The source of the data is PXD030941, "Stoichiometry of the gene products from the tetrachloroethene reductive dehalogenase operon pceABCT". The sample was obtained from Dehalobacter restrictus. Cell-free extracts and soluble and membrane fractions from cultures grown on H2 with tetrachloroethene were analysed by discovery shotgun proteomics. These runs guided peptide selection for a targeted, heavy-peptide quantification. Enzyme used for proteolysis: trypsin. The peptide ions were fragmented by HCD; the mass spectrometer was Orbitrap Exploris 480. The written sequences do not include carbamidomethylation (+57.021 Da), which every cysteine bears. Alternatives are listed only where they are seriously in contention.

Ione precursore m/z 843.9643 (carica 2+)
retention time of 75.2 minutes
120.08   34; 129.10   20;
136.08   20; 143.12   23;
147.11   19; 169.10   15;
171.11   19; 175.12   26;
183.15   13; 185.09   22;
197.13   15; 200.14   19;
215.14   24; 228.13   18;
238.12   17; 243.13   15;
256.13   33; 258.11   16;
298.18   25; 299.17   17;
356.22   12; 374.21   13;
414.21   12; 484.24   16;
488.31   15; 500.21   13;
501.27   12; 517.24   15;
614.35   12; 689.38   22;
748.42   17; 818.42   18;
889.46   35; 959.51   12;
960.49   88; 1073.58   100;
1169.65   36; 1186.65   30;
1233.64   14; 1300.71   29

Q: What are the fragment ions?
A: 175.12 y1; 689.38 y6; 818.42 y7; 889.46 y8; 960.49 y9; 1073.58 y10; 1186.65 y11; 1300.71 y12; 501.27 b5; 614.35 b6; 185.09 b2-H2O; 298.18 b3-H2O; 484.24 b5-NH3; 197.13 TL-H2O internal; 200.14 NI-CO internal; 215.14 TL internal; 228.13 NI internal; 299.17 LAN internal

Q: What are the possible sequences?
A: TTLANIIAAEMGVNIR [99%]

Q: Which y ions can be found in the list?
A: y1, y6, y7, y8, y9, y10, y11 and y12.

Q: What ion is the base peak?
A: The peak at m/z 1073.58 is y10: the last 10 residues (IAAEMGVNIR), charge 1+.

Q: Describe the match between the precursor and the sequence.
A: The computed m/z is 843.9640; the error is therefore +0.4 ppm.

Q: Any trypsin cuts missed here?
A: Missed sites: 0.